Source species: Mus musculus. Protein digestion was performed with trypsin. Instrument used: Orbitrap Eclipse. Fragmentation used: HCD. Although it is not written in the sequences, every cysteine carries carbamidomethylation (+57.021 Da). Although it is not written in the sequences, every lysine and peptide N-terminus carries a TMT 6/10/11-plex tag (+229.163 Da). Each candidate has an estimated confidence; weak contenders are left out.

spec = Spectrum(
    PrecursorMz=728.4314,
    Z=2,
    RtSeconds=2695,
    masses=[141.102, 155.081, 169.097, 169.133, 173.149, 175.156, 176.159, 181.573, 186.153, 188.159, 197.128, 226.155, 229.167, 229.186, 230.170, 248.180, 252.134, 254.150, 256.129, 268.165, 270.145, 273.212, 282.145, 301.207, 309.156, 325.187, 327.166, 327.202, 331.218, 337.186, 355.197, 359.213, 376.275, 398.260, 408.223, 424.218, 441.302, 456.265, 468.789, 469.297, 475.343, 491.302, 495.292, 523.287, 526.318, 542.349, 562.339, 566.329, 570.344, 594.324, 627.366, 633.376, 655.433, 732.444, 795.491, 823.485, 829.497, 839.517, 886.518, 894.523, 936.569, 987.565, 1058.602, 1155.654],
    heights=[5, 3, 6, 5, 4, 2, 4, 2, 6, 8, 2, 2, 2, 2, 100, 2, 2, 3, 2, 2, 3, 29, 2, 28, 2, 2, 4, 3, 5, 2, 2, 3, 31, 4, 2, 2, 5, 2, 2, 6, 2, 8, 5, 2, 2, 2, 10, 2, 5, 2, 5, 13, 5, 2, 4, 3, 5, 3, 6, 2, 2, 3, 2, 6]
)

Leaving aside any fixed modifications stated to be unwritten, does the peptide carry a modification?
The answer is no.

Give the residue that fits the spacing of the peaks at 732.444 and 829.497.
That is a gap of 97.053, so it matches proline (P) (residue mass 97.053).

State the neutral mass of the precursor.
First m/z − 1.00728, then × 2: 1454.848 Da.

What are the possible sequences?
APATGPVAADK, probability 99%

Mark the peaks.
int(PA-CO) (141.102), int(GP) (155.081), int(PA) (169.097), int(PV-CO) (169.133), int(PV) (197.128), intact tag (230.170), int(PAT-H2O) (252.134), int(GPV) (254.150), int(TGP) (256.129), int(PVA) (268.165), int(PAT) (270.145), a1 (273.212), b1 (301.207), int(GPVA) (325.187), int(PATG) (327.166), int(TGPV) (355.197), y1 (376.275), b2 (398.260), int(PATGP) (424.218), a3 (441.302), b3 (469.297), y2 (491.302), int(PATGPV) (523.287), a4 (542.349), y3 (562.339), b4 (570.344), b5 (627.366), y4 (633.376), y5 (732.444), a7 (795.491), b7 (823.485), y6 (829.497), y7 (886.518), b8 (894.523), y8 (987.565), y9 (1058.602), y10 (1155.654)